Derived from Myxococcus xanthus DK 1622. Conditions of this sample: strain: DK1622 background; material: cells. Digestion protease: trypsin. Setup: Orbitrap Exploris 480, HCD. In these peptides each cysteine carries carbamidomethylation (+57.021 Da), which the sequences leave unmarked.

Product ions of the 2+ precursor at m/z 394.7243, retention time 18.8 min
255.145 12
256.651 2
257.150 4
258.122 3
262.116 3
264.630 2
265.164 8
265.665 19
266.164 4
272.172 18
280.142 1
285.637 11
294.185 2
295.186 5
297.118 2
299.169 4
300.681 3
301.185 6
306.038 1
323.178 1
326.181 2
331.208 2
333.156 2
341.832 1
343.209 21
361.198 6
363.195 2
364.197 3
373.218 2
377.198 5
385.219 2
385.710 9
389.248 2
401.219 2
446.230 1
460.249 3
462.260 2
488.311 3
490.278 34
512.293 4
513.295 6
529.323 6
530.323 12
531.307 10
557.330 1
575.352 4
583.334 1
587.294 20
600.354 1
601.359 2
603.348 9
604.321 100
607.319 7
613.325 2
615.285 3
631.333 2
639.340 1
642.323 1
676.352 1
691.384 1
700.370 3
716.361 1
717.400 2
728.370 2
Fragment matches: 255.15 (y(2)-NH3), 262.12 (NF internal), 272.17 (y(2)), 299.17 (b(3)), 326.18 (y(3)-NH3), 333.16 (NFA internal), 343.21 (y(3)), 490.28 (y(4)), 587.29 (y(5)-NH3), 604.32 (y(5)), 717.40 (y(6))
ID: ALNFAPR, almost certain
Modifications: none
Backbone bonds with an ion: 5 of 6
Source protein: StkC (MXAN_3476, Q1D6Q1)
Order taken from the database: P6-R7